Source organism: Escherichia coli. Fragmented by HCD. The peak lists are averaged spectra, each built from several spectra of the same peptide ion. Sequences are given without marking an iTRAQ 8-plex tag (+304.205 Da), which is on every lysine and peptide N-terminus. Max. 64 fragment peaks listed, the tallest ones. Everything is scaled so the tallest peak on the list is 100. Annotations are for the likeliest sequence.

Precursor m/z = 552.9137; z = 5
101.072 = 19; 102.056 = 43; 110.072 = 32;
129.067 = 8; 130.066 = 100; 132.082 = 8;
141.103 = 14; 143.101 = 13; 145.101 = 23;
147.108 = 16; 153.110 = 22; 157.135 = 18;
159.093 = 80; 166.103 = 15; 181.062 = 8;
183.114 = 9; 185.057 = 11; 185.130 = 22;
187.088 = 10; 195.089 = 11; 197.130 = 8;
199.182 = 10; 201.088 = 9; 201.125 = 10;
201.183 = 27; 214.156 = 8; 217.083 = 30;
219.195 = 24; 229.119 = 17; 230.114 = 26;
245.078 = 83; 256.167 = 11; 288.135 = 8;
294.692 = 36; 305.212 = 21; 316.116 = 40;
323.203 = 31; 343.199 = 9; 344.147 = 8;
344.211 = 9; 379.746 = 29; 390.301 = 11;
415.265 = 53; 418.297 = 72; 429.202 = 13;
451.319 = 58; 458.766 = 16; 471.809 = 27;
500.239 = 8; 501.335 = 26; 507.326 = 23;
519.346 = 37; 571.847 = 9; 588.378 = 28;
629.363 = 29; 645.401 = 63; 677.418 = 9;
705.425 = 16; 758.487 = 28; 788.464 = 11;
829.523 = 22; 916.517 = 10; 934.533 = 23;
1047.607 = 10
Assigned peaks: 101.072 (immonium Q); 102.056 (immonium E); 110.072 (immonium H); 157.135 (int AL-CO); 159.093 (immonium W); 185.130 (int AL); 195.089 (int GH); 201.088 (int EA); 201.125 (int LD-CO); 217.083 (int DE-CO); 229.119 (int LD); 230.114 (int TQ); 245.078 (int DE); 256.167 (int ALA); 288.135 (int TW); 294.692 (y2++); 305.212 (tag ion); 316.116 (int DEA); 323.203 (y3++); 343.199 (int TQL); 344.147 (int DEV); 379.746 (y4++); 390.301 (a1); 415.265 (y5++); 418.297 (b1); 429.202 (int DEAL); 451.319 (y1); 471.809 (y6++); 501.335 (b2-H2O); 507.326 (y7++); 519.346 (b2); 571.847 (y8++); 588.378 (y2); 629.363 (y9++); 645.401 (y3); 705.425 (b3); 758.487 (y4); 788.464 (b4-H2O); 829.523 (y5); 916.517 (b5-H2O); 934.533 (b5); 1047.607 (b6)
Ranking:
* LTWTQLLDEVDEALALGHK [99%]
Theoretical neutral mass: 2759.5319 Da | Intensity explained: 76% | Taxon: Escherichia coli | Residues the ladder does not order: T4-Q5, L7-V10